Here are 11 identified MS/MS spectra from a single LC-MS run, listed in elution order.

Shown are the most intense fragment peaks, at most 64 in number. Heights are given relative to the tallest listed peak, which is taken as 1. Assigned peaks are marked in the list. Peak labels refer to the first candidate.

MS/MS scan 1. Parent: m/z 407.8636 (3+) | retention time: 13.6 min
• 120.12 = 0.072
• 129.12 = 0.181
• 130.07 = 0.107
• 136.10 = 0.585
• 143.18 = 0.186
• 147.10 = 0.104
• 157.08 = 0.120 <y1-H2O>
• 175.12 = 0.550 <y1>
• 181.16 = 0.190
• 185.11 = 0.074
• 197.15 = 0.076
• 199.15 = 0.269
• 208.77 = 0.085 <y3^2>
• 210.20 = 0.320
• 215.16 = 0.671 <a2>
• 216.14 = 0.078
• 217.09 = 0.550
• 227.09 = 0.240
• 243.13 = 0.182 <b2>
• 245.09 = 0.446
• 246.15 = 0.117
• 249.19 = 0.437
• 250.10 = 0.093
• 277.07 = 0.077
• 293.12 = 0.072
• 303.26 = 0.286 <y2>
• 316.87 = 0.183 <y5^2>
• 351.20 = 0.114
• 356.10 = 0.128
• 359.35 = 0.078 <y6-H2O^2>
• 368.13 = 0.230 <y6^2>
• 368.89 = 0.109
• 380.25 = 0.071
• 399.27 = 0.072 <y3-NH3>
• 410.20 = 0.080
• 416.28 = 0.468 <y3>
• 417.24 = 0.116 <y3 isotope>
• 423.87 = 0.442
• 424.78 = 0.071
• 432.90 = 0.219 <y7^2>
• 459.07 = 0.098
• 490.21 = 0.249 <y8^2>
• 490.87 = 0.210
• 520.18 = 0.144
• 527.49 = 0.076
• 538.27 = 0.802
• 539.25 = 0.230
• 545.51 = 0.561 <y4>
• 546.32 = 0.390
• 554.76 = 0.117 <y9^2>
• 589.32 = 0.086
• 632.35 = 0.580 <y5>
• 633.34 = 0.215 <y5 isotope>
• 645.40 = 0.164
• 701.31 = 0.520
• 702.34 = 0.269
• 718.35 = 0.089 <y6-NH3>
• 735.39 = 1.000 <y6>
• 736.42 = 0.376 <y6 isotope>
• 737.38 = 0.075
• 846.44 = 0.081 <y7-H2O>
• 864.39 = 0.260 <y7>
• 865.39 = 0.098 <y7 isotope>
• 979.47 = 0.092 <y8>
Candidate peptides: {"LEDECSELKR": "very likely, 90%"}
Protein's organism: Homo sapiens | Observed mass: 1220.569 Da

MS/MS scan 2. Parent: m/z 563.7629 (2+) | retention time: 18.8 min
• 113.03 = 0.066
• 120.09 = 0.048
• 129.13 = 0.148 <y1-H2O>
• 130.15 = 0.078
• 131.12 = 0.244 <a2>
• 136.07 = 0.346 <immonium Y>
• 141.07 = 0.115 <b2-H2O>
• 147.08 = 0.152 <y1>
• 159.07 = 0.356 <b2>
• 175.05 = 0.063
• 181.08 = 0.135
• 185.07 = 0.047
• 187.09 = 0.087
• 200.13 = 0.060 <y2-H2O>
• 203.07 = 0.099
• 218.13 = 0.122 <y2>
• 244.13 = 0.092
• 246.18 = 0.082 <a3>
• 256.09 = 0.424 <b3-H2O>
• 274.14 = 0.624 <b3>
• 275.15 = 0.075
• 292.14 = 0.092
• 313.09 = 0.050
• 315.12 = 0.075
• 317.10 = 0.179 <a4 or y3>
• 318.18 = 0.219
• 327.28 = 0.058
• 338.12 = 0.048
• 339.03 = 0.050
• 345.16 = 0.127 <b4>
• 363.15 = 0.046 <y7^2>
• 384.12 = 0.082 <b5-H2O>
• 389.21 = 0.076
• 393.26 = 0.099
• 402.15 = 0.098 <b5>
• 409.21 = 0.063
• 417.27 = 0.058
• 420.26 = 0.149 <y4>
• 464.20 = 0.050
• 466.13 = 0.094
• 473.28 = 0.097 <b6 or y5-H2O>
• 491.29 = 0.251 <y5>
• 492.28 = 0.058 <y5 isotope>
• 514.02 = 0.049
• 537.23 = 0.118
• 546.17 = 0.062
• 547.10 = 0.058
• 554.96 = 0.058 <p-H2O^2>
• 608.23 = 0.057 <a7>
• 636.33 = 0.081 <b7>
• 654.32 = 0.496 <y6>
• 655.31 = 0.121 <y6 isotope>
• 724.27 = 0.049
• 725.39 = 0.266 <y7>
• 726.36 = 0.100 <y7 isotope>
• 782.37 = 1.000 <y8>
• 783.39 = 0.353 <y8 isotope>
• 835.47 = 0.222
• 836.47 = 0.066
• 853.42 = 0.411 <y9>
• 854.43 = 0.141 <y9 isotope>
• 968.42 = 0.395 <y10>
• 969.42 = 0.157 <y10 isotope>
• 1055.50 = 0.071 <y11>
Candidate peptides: {"ASDAGAYACVAK": "very likely, 90%"}
Protein's organism: Homo sapiens | Observed mass: 1125.511 Da

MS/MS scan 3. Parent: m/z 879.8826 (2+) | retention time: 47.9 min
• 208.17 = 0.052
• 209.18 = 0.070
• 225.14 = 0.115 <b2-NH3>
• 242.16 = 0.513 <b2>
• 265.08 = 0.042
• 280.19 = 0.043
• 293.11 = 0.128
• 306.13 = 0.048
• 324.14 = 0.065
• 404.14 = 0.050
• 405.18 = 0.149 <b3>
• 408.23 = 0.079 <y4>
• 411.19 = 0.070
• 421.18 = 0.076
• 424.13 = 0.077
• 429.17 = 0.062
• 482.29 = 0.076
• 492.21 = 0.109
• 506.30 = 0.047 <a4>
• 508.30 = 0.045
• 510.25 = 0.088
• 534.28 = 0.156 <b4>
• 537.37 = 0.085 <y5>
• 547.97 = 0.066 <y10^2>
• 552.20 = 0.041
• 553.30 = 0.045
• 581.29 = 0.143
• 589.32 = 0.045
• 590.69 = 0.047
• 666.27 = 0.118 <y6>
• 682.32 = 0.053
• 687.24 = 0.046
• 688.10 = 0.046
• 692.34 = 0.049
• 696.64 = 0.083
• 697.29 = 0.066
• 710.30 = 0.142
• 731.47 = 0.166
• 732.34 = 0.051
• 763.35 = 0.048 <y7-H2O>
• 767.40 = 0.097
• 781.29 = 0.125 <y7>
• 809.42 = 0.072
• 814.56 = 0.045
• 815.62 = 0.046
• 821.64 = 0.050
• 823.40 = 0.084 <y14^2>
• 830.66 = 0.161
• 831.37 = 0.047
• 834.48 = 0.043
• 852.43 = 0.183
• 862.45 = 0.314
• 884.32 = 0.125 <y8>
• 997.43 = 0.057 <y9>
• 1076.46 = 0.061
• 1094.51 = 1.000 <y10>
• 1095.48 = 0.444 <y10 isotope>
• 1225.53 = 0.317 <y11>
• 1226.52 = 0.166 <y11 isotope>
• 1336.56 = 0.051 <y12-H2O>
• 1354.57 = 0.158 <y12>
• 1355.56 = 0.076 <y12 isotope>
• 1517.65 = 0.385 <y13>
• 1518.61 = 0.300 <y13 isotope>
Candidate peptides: {"IQYEMPLCDEESSSK": "very likely, 90%"}
Protein's organism: Homo sapiens | Observed mass: 1757.751 Da

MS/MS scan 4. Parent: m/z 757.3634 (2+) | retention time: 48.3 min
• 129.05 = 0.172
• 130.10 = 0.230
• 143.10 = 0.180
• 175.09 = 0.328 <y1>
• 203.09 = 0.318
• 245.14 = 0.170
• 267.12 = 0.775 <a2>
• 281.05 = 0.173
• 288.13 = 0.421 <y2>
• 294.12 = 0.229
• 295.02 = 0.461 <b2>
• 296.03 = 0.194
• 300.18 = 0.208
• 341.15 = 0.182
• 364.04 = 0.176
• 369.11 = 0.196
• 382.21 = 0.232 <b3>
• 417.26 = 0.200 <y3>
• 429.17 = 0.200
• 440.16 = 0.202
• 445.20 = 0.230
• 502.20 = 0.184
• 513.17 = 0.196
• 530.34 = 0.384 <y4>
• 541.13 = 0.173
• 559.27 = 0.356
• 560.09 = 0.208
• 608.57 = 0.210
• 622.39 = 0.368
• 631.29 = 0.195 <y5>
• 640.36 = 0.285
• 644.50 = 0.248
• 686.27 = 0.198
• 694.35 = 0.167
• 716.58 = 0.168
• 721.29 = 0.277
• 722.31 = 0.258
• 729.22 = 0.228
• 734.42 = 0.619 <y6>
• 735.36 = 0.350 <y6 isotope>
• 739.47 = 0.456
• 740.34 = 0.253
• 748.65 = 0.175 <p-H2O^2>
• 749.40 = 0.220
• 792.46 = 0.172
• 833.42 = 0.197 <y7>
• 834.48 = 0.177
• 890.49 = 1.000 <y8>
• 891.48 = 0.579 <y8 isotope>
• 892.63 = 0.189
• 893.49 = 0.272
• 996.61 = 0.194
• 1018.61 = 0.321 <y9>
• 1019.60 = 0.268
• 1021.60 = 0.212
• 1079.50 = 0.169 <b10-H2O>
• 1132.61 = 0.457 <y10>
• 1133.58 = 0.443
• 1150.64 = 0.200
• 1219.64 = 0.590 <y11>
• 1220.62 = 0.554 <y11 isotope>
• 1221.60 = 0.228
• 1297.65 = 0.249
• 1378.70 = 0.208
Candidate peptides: {"M[+15.9949]FSNQGVCTLEIR": "very likely, 90%"}
Protein's organism: Homo sapiens | Observed mass: 1512.712 Da

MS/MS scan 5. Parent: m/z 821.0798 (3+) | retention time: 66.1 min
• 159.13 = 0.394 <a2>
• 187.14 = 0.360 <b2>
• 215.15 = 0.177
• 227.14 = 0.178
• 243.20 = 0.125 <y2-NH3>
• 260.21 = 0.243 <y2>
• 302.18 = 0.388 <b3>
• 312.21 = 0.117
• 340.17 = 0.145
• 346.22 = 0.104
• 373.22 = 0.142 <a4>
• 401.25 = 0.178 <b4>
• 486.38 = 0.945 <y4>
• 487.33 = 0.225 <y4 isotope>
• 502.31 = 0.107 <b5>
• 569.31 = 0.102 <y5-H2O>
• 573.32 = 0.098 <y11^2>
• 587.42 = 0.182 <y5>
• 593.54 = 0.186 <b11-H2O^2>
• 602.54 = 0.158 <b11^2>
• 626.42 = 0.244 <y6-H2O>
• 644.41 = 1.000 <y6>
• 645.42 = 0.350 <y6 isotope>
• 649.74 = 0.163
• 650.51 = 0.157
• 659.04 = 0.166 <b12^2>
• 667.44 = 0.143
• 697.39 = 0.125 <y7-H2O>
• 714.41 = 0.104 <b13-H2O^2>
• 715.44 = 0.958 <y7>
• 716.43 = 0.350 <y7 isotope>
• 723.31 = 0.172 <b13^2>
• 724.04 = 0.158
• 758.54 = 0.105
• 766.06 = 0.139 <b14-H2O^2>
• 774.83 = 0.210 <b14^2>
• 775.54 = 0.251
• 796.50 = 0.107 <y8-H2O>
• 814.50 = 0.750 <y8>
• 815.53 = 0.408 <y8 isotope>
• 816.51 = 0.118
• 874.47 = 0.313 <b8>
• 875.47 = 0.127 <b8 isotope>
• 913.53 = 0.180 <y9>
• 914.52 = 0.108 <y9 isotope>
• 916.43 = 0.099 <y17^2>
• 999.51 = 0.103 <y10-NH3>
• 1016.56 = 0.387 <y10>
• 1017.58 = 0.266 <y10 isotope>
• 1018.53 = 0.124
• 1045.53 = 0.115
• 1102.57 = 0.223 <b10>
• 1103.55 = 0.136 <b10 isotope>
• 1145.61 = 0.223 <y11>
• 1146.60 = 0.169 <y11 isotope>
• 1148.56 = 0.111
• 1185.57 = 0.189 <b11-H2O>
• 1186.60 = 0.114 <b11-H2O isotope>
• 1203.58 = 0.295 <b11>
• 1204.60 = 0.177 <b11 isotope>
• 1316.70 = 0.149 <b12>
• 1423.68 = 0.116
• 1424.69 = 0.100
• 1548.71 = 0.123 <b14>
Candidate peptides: {"SVDVTEKDPMTLECVVAGTPELK": "very likely, 90%"}
Protein's organism: Homo sapiens | Observed mass: 2460.218 Da

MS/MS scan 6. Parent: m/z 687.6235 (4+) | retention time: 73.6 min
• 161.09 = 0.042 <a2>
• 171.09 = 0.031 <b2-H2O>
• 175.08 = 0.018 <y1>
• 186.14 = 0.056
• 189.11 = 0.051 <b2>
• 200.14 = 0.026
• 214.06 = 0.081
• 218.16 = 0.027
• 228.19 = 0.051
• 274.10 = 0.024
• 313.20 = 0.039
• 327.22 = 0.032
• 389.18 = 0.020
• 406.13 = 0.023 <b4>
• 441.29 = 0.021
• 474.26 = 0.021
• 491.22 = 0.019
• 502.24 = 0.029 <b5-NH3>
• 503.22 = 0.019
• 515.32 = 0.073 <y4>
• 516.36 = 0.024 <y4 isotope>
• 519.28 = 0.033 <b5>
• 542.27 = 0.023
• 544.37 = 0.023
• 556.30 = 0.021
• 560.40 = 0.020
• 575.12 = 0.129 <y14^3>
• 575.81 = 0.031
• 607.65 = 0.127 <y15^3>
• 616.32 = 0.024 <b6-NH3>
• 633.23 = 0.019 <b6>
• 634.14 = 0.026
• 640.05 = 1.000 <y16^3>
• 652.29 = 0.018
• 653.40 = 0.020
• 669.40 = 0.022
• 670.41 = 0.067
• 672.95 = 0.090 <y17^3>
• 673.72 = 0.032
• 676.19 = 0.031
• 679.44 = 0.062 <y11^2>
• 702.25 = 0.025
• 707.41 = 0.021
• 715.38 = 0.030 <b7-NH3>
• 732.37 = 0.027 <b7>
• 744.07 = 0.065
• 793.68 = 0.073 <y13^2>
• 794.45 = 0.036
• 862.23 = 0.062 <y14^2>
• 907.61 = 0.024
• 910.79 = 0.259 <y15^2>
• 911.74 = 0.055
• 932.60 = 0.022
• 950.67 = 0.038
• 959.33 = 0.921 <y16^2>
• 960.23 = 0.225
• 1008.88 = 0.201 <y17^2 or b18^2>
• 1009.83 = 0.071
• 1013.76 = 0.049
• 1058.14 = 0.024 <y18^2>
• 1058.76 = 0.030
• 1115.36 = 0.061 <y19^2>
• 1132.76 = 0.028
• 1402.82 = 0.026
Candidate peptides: {"TSCNLNVVPPHVEFLRPLTDLQVR": "very likely, 90%"}
Protein's organism: Homo sapiens | Observed mass: 2746.465 Da

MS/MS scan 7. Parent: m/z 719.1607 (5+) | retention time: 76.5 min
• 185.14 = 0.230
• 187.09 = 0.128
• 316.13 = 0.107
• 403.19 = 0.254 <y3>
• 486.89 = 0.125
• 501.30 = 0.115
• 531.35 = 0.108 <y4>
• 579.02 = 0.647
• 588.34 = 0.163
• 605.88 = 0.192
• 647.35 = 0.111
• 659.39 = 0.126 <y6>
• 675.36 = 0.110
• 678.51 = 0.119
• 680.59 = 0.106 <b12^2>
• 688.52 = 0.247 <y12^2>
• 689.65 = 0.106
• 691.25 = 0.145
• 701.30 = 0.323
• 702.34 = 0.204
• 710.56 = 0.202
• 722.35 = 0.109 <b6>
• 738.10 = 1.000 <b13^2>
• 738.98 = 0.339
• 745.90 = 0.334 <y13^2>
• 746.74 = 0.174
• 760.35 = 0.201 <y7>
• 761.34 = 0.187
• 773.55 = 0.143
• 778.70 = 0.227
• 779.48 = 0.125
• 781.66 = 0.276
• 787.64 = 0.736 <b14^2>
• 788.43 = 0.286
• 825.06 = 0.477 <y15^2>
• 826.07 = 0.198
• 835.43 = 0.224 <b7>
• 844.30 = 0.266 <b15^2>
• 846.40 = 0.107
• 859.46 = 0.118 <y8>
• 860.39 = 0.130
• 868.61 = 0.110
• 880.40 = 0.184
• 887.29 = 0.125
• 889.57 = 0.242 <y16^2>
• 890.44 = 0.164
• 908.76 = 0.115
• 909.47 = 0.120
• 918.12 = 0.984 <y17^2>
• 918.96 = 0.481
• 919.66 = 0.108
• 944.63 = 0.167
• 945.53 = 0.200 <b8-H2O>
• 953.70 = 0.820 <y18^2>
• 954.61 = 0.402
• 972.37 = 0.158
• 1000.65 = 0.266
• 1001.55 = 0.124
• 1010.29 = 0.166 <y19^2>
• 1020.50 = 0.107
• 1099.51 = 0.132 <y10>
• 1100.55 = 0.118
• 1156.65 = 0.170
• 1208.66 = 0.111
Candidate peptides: {"KSPFFDIKPVSIDVIAGESADFECHVTGAQPMR": "very likely, 90%"}
Protein's organism: Homo sapiens | Observed mass: 3590.767 Da

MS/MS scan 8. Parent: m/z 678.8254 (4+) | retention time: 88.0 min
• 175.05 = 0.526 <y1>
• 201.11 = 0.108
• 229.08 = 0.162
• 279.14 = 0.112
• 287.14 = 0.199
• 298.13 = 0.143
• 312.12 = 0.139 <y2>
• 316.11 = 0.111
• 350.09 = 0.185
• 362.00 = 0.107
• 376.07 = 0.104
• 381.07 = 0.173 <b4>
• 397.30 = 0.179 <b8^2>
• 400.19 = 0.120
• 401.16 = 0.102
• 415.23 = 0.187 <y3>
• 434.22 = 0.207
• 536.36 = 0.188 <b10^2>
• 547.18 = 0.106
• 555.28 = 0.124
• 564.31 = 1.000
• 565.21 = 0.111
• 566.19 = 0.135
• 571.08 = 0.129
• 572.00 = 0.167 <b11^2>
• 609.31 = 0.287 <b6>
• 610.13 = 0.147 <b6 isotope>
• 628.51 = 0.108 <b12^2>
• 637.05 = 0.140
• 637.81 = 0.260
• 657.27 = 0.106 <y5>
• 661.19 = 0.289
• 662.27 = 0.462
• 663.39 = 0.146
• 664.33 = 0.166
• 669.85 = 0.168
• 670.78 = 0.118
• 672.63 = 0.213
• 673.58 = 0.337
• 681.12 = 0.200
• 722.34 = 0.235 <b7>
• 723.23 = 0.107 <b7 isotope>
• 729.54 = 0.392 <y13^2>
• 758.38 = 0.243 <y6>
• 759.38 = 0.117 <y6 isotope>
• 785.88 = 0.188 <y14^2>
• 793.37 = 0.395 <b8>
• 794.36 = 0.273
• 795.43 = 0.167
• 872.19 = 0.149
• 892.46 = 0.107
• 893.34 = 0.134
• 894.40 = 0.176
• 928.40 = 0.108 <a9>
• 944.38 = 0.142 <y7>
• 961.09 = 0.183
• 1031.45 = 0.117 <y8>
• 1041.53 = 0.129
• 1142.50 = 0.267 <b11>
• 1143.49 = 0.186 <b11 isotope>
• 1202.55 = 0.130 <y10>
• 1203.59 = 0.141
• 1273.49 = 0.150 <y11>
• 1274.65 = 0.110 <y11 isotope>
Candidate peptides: {"GHDAPMIAYDALLAAGNSWTELCHR": "very likely, 90%"}
Protein's organism: Homo sapiens | Observed mass: 2711.272 Da

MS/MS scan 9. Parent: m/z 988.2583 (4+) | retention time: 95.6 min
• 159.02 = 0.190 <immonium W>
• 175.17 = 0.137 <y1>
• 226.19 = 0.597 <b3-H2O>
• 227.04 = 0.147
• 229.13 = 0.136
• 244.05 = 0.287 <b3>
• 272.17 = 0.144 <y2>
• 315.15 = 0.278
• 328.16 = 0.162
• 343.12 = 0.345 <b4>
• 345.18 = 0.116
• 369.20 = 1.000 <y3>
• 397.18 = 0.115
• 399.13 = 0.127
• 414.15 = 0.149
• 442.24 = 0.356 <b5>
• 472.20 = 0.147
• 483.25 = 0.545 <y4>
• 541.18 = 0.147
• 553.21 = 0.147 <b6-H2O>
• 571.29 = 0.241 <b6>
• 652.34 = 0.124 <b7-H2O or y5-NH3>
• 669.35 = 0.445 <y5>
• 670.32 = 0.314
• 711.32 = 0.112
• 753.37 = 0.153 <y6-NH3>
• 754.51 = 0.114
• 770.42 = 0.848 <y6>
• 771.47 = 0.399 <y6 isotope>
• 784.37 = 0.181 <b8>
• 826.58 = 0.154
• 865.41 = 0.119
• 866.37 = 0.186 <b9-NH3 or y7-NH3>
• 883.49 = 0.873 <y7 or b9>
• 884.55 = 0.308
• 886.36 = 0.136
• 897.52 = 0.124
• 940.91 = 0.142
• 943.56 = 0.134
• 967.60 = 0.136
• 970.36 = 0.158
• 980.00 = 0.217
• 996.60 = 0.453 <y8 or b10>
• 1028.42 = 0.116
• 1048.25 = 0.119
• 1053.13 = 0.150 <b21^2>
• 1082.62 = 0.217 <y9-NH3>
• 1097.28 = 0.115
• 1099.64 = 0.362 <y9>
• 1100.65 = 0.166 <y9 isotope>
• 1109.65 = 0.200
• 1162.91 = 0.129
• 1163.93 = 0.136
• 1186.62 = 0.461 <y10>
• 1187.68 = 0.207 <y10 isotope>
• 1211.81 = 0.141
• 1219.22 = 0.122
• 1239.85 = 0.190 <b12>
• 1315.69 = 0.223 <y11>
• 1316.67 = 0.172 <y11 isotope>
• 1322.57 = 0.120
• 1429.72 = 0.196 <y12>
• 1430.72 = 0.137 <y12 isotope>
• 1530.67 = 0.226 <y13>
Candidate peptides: {"ATAVVEVNVLDKPGPPAAFDITDVTNESCLLTWNPPR": "very likely, 90%"}
Protein's organism: Homo sapiens | Observed mass: 3949.004 Da

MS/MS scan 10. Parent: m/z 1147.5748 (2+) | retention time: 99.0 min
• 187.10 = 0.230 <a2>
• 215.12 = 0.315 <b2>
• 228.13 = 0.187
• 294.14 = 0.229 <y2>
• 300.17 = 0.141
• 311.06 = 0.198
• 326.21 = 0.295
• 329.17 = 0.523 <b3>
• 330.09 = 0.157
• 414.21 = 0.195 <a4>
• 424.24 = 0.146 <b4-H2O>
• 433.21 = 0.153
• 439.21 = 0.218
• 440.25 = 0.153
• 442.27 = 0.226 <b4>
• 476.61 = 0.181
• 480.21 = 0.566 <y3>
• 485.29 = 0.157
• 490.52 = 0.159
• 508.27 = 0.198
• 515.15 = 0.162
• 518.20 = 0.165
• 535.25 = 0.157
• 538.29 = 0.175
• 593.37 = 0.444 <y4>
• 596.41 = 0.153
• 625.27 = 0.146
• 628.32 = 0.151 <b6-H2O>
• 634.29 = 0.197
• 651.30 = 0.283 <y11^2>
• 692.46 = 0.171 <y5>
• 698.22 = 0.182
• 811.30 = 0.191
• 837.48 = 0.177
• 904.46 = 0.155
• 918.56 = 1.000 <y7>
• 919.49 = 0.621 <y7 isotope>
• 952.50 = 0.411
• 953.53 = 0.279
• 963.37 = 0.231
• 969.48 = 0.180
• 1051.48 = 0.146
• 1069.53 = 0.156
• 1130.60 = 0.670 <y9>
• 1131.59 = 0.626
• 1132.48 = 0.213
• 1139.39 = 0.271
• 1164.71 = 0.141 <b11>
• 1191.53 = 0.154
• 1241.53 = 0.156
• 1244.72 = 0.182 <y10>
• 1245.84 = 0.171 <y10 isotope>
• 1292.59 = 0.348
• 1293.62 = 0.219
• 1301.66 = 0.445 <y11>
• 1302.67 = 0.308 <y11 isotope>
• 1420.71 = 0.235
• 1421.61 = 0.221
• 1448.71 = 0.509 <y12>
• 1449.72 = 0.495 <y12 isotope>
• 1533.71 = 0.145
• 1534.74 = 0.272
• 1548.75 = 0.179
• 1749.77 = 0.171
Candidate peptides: {"TLNLTCTVFGNPDPEVIWFK": "very likely, 90%"}
Protein's organism: Homo sapiens | Observed mass: 2293.135 Da

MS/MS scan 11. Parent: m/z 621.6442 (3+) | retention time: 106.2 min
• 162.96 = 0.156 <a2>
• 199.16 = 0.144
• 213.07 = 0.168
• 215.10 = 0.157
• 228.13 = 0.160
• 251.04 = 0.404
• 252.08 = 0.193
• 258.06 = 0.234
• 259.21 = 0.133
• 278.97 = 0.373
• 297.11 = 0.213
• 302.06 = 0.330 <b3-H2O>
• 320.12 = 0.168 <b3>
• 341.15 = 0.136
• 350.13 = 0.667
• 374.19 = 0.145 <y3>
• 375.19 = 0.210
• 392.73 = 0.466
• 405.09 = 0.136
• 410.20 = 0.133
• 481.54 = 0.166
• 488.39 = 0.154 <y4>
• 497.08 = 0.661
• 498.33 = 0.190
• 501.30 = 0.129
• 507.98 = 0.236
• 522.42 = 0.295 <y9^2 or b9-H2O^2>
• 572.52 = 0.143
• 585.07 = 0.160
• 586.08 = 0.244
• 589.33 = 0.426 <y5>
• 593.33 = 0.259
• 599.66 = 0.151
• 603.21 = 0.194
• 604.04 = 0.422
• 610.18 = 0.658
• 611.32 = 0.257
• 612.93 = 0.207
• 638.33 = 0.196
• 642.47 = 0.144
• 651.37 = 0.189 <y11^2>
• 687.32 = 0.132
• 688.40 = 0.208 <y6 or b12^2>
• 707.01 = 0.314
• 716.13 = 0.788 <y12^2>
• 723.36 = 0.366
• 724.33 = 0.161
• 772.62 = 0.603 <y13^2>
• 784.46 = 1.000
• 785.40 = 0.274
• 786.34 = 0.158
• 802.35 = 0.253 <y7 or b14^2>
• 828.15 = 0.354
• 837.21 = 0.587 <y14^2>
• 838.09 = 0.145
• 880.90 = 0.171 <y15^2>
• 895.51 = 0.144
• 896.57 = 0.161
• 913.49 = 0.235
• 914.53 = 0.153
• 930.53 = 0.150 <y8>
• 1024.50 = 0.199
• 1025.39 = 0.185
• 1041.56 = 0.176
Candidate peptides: {"CSELEEELKNVTNNLK": "very likely, 90%"}
Protein's organism: Homo sapiens | Observed mass: 1861.911 Da

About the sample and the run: This one is from Homo sapiens. The enzyme used for digestion was trypsin. Mass spectrometer: Orbitrap Fusion Lumos. Fragmentation method: HCD. Low-resolution MS/MS; allow 0.5 m/z on fragment masses.